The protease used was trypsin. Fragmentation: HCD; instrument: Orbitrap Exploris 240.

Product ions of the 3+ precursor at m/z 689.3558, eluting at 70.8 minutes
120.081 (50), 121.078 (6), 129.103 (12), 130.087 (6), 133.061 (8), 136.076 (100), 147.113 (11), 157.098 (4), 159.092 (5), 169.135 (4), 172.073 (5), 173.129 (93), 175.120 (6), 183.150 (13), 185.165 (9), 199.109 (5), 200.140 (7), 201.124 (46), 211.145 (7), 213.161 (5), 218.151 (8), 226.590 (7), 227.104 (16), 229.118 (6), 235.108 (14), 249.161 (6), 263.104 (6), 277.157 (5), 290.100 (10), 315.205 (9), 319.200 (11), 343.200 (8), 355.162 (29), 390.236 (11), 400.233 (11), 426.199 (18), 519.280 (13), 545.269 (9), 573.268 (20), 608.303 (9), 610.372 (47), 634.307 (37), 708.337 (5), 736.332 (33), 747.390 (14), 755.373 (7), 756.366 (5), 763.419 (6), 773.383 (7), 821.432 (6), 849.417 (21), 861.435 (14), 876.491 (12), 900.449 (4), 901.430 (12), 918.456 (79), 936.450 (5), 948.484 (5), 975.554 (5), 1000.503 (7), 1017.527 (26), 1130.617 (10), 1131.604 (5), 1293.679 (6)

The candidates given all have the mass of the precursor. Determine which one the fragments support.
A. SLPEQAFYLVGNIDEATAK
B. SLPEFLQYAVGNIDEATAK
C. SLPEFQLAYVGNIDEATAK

A. Matched b and y ions stand at 15 for A, 11 for B and 11 for C.

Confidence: 0.99
Assigned peaks: 120.081 is F immonium | 129.103 is y1-H2O | 130.087 is y1-NH3 | 136.076 is Y immonium | 147.113 is y1 | 157.098 is internal VG | 172.073 is internal GN | 173.129 is a2 | 183.150 is internal LP-CO | 185.165 is internal LV-CO | 199.109 is internal PE-CO | 200.140 is y2-H2O | 201.124 is b2 | 211.145 is internal LP | 213.161 is internal LV | 218.151 is y2 | 227.104 is internal PE | 229.118 is internal ID | 249.161 is internal YL-CO | 277.157 is internal YL | 319.200 is y3 | 355.162 is internal PEQ | 390.236 is y4 | 426.199 is internal PEQA | 519.280 is y5 | 573.268 is internal PEQAF | 608.303 is b6-H2O | 634.307 is y6 | 736.332 is internal PEQAFY | 747.390 is y7 | 755.373 is b7-H2O | 756.366 is b7-NH3 | 773.383 is b7 | 861.435 is y8 | 900.449 is y9-H2O | 901.430 is y9-NH3 | 918.456 is y9 | 936.450 is b8 | 1000.503 is y10-NH3 | 1017.527 is y10 | 1130.617 is y11 | 1293.679 is y12